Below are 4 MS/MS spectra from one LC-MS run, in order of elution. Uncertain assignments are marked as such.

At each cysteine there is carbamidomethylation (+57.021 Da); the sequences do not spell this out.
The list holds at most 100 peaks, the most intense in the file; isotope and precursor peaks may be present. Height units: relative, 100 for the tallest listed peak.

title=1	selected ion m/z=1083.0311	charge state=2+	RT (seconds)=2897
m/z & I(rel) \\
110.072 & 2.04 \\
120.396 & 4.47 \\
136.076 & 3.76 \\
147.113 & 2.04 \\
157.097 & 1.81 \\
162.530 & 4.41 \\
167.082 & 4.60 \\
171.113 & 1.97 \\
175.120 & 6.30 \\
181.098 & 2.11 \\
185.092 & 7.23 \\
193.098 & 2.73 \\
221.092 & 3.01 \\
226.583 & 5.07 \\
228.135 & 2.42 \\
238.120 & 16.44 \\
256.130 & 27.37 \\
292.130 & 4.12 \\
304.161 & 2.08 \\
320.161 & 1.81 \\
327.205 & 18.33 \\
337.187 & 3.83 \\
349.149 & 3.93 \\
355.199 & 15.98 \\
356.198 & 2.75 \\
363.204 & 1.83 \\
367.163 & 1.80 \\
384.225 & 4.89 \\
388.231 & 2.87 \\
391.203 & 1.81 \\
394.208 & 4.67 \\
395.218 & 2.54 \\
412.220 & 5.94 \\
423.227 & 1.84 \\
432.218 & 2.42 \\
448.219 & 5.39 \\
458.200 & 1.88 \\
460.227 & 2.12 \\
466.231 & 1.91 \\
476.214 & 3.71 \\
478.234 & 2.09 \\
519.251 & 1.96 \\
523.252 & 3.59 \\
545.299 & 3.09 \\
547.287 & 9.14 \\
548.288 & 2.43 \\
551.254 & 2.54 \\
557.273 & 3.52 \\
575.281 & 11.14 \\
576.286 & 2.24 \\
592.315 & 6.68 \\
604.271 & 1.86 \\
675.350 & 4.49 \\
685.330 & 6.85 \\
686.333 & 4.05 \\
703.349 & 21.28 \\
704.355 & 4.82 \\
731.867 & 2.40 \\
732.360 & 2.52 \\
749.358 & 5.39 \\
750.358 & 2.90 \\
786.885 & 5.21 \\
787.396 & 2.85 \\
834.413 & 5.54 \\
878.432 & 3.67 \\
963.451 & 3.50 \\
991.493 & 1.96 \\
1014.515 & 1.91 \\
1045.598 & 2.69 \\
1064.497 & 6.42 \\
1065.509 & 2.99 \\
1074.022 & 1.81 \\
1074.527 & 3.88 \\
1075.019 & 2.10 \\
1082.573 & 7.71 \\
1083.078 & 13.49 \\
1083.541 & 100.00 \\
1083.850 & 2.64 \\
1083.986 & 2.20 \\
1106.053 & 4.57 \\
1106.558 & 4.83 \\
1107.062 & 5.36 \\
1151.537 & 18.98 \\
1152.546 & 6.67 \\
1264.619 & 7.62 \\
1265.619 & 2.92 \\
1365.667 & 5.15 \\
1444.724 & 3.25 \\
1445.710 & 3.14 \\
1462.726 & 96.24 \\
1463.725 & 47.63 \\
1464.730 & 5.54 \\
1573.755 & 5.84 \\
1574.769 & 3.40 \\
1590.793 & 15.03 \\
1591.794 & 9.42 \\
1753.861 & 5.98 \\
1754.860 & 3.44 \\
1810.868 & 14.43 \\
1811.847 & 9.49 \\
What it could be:
- PSAVGYQPTLSTEMGTLQER [99%]
Peak annotations:
136.076  imm Y
157.097  a2
167.082  b2-H2O
171.113  int(AV)
175.120  y1
185.092  b2
193.098  int(GY-CO)
221.092  int(GY)
228.135  a3
238.120  b3-H2O
256.130  b3
292.130  int(YQ)
304.161  y2
320.161  int(VGY)
327.205  a4
337.187  b4-H2O
349.149  int(GYQ)
355.199  b4
384.225  a5
394.208  b5-H2O
412.220  b5
432.218  y3
448.219  int(VGYQ)
545.299  y4
547.287  a6
548.288  a6 13C
557.273  b6-H2O
575.281  b6
576.286  b6 13C
675.350  a7
685.330  b7-H2O
686.333  b7-H2O 13C
703.349  b7
704.355  b7 13C
731.867  y13²⁺
786.885  y14-H2O²⁺
834.413  y7
963.451  y8
1014.515  b10
1064.497  y9
1065.509  y9 13C
1074.022  precursor-H2O²⁺
1074.527  precursor-NH3²⁺
1151.537  y10
1152.546  y10 13C
1264.619  y11
1265.619  y11 13C
1365.667  y12
1444.724  y13-H2O
1462.726  y13
1463.725  y13 13C
1464.730  y13 13C2
1573.755  y14-NH3
1574.769  y14-NH3 13C
1590.793  y14
1591.794  y14 13C
1753.861  y15
1754.860  y15 13C
1810.868  y16

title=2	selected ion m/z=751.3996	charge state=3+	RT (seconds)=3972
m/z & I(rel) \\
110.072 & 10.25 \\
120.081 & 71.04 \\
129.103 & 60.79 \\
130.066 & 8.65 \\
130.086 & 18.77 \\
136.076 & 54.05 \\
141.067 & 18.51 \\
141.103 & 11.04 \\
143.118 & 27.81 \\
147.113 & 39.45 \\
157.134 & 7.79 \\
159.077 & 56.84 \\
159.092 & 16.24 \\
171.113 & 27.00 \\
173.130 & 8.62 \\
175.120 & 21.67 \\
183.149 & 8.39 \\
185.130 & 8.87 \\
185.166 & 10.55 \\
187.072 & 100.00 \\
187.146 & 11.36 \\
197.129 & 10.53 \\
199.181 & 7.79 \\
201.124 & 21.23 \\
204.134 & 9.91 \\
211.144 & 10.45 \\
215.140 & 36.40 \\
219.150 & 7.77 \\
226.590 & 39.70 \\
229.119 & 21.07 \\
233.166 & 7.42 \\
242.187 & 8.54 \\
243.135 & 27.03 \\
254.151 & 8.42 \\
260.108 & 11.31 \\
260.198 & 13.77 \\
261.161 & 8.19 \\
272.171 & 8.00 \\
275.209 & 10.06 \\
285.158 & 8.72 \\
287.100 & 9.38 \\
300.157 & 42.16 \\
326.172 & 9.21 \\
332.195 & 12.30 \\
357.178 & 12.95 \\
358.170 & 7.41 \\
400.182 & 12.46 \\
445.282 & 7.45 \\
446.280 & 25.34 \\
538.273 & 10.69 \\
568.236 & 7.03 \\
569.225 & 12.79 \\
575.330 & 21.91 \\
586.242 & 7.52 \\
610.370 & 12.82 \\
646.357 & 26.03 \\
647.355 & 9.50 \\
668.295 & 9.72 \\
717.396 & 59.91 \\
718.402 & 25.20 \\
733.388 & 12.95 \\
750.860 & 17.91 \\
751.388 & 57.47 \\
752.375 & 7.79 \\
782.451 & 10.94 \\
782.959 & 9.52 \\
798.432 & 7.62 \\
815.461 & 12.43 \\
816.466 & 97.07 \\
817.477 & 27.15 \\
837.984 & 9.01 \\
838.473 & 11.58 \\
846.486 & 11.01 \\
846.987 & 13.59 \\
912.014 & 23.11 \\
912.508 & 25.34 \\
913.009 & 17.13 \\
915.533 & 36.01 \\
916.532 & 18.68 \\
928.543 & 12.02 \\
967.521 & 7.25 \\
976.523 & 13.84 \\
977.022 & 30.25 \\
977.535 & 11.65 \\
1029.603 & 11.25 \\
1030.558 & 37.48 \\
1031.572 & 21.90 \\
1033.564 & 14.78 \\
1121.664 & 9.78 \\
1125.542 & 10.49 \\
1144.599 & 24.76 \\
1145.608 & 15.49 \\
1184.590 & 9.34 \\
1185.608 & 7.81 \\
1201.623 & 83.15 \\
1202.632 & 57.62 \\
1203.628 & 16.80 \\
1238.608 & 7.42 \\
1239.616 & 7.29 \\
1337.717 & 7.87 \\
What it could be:
- ADLEMQIESLKEELAYLKK at M+1 [70%]
- ADLEMQ[Deamidated]IESLKEELAYLKK [15%]
The extra dalton could be deamidation or an isotope peak.
Peak annotations (first sequence):
129.103  y1-H2O
130.086  y1-NH3
136.076  imm Y
147.113  y1
159.077  a2
187.072  b2
275.209  y2
300.157  b3
717.396  y12-NH3²⁺
782.451  y13²⁺
782.959  y13²⁺ 13C
837.984  y14-NH3²⁺
846.486  y14²⁺
846.987  y14²⁺ 13C
912.014  y15²⁺
912.508  y15²⁺ 13C
913.009  y15²⁺ 13C2
967.521  y16-H2O²⁺
976.523  y16²⁺
977.022  y16²⁺ 13C
1121.664  y9

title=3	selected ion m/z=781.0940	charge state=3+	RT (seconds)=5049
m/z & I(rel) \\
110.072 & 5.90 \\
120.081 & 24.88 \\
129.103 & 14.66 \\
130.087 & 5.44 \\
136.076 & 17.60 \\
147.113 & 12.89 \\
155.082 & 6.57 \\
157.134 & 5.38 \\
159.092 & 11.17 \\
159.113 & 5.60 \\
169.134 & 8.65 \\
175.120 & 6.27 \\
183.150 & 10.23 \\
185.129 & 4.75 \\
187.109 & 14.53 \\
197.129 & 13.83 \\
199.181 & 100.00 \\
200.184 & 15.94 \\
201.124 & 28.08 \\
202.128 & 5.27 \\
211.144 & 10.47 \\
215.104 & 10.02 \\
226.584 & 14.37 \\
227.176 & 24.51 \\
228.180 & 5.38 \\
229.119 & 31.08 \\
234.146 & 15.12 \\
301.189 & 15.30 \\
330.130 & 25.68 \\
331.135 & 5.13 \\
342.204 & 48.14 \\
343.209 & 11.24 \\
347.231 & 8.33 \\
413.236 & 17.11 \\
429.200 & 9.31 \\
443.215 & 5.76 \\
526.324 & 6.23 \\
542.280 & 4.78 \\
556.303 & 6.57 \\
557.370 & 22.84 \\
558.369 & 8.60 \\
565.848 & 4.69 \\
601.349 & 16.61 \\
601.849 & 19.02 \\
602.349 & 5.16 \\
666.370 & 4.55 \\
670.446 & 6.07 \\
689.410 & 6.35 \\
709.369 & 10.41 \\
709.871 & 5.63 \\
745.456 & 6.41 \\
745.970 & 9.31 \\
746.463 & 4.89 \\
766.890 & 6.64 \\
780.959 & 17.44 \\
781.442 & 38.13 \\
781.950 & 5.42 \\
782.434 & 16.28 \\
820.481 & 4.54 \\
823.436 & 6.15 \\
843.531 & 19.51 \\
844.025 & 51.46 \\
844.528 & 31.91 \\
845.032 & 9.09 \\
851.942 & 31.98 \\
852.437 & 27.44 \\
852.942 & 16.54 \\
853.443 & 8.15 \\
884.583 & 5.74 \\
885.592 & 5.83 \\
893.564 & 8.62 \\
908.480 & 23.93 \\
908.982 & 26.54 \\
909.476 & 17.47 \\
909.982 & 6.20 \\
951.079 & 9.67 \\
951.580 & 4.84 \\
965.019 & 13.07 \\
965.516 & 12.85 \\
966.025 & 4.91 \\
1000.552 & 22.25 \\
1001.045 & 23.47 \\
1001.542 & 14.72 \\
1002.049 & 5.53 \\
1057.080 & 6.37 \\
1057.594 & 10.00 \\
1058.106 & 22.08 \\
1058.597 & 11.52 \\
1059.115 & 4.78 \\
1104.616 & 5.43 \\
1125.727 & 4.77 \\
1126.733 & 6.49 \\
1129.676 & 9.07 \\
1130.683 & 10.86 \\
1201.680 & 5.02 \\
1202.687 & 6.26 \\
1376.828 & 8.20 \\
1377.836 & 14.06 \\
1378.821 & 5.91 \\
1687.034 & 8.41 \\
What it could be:
- DIIAILGLDELSEEDRLTVAR [90%]
Peak annotations:
175.120  y1
201.124  a2
202.128  a2 13C
229.119  b2
342.204  b3
343.209  b3 13C
413.236  b4
526.324  b5
709.369  y12²⁺
709.871  y12²⁺ 13C
766.890  y13²⁺
823.436  y14²⁺
851.942  y15²⁺
852.437  y15²⁺ 13C
852.942  y15²⁺ 13C2
853.443  y15²⁺ 13C3
908.480  y16²⁺
908.982  y16²⁺ 13C
909.476  y16²⁺ 13C2
909.982  y16²⁺ 13C3
965.019  y17²⁺
965.516  y17²⁺ 13C
966.025  y17²⁺ 13C2
1000.552  y18²⁺
1001.045  y18²⁺ 13C
1001.542  y18²⁺ 13C2
1002.049  y18²⁺ 13C3
1057.080  y19²⁺
1104.616  y20-H2O²⁺

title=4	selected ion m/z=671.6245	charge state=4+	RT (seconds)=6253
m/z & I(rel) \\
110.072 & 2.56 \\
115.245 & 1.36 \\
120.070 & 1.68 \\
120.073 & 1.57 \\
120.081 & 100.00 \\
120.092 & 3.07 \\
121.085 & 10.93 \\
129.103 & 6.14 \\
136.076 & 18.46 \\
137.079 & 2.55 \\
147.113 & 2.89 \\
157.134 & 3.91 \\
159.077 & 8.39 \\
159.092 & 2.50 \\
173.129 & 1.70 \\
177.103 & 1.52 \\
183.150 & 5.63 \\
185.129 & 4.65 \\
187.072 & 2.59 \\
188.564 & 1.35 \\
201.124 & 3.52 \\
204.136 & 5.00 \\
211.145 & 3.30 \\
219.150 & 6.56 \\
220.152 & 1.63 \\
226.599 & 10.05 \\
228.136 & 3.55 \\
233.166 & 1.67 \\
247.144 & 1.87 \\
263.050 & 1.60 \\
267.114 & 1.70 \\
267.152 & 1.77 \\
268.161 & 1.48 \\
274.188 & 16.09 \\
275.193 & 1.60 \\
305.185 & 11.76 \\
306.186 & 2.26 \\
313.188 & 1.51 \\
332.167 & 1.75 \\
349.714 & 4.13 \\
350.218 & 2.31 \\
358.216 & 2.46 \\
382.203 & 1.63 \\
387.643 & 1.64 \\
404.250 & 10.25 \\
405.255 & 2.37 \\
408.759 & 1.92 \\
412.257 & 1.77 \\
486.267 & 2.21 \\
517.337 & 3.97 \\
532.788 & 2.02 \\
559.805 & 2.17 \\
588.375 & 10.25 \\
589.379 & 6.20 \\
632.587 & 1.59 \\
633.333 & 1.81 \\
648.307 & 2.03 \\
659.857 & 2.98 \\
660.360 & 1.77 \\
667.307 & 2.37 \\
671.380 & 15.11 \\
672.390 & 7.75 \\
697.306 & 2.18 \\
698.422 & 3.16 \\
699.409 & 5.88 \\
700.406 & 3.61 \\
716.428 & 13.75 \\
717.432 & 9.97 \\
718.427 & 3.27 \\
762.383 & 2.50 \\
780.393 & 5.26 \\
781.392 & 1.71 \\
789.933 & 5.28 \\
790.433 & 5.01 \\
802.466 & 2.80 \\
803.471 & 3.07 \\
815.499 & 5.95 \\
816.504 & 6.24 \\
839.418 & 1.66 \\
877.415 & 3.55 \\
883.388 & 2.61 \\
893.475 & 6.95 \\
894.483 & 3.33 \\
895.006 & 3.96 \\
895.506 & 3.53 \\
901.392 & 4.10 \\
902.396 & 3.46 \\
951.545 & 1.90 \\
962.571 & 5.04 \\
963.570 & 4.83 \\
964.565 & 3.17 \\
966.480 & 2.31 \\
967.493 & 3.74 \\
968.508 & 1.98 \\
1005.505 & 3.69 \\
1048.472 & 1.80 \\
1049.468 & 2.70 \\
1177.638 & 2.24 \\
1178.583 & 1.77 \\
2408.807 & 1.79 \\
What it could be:
- DATIEHLLPIFLSLLKDEFPDVR at M+2 [99%]
Peak annotations:
110.072  imm H
120.081  imm F
121.085  imm F 13C
159.077  a2
173.129  int(LS-CO)
183.150  int(LP-CO)
187.072  b2
201.124  int(LS)
211.145  int(LP)
274.188  y2
275.193  y2 13C
358.216  int(PIF)
486.267  y4
559.805  y9²⁺
633.333  y5
659.857  y11²⁺
660.360  y11²⁺ 13C
667.307  b6
762.383  y6
780.393  b7
781.392  b7 13C
789.933  y13²⁺
790.433  y13²⁺ 13C
877.415  y7
893.475  b8
894.483  b8 13C
895.006  y15²⁺
895.506  y15²⁺ 13C
951.545  y16²⁺
1005.505  y8

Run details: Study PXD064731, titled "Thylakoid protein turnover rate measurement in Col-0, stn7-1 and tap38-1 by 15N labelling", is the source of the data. Taxonomy: Arabidopsis thaliana. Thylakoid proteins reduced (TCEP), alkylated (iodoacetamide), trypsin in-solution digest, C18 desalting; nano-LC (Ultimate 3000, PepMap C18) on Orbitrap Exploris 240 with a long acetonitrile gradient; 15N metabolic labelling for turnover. The sample: strain: Col-0; genotype: wild type; treatment: 15N metabolic labelling. The enzyme used for digestion was trypsin. Which instrument and fragmentation? Orbitrap Exploris 240 and HCD.